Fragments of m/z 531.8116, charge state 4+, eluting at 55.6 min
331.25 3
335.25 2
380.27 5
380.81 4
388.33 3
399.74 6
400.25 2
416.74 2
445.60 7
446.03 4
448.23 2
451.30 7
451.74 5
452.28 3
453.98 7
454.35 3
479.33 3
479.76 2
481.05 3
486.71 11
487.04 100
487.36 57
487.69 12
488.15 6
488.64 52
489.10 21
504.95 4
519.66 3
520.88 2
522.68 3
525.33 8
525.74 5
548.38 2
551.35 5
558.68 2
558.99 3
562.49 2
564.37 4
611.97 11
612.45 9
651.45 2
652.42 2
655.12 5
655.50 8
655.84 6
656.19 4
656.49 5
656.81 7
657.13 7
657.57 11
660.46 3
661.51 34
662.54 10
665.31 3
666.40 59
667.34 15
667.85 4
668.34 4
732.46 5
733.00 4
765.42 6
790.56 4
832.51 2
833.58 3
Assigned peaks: 451.30 y1 +K[TMTpro] | 564.37 y2 +L | 661.51 y3 +P | 790.56 y4 +E | 611.97 y5++ +K[TMTpro] | 487.04 y7+++ +VH | 551.35 b2 +[TMTpro]-MD | 666.40 b3 +D | 765.42 b4 +V | 488.64 b7+++ +HK[TMTpro]E | 662.54 y3 iso1 | 667.34 b3 iso1
Candidate: [TMTpro]-MDDVHK[TMTpro]EPLK[TMTpro]
P(correct): 99%
Competing matches: none close
Modified residues: a TMTpro tag on the N-terminus, a TMTpro tag on K6 and a TMTpro tag on K10 | Elemental formula: C76[13C]21H161N17[15N]6O26S | Error: -2.7 ppm | Share of listed intensity explained: 50% | Stretches of unproven order: M1-D2

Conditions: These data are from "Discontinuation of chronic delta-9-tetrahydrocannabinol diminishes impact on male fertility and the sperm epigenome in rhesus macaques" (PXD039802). The sample is from Macaca mulatta. Recorded for this sample: run type: fraction series; material: seminal fluid; mixed conditions: pre-THC, moderate THC, heavy THC and post-discontinuation samples plus pooled reference. Cleaved with trypsin. The peptides were measured on Orbitrap Fusion. Fragment masses are of low resolution, good to about 0.5 m/z.